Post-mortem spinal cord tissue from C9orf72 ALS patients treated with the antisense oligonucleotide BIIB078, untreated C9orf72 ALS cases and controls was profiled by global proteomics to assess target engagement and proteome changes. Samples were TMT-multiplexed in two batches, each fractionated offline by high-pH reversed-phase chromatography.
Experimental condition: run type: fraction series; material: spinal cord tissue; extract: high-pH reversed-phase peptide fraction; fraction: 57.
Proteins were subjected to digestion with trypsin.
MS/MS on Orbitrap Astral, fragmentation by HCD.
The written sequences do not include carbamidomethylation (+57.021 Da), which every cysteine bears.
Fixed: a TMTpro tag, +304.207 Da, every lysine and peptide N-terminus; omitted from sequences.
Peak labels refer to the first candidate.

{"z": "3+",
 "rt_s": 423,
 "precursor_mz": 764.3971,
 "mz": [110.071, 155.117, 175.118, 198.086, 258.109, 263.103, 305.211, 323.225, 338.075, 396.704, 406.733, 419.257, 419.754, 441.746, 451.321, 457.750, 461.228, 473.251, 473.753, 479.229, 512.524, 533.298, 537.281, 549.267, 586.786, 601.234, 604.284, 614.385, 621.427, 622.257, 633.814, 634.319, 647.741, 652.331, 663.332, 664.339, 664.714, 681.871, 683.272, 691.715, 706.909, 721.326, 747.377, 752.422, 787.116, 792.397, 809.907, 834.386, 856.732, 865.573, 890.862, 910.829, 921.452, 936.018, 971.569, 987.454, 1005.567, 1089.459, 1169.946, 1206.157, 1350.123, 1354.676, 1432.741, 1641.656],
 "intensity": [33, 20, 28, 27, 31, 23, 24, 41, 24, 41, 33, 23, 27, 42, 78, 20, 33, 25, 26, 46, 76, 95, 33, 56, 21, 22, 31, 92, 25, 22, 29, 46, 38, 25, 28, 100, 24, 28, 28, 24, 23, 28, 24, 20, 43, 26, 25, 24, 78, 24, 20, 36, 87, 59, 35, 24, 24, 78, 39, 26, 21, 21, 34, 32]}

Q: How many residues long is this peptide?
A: The peptide is 14 residues long.

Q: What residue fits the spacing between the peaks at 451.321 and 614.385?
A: The two peaks differ by 163.064; this matches tyrosine (Y), residue mass 163.063.

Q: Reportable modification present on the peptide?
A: No modifications to list.

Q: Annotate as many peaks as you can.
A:
y1	451.32
y2	614.39
b1	419.26
b2	533.30
b3	664.34
b4	792.40
b5	921.45
y4-18(2+)	419.75
tag ion	305.21

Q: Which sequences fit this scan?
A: NNMQEAQSIDEIYK (99%)

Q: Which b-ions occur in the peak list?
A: b1, b2, b3, b4 and b5.

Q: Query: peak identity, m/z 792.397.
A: That's b4 at m/z 792.397, in other words the first 4 residues (NNMQ), charge 1+.

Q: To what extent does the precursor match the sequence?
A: The theoretical m/z is 764.3993, which gives an error of -2.9 ppm.

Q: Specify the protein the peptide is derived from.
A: COP9 signalosome complex subunit 5 (COPS5, Q92905), residues 17 to 30.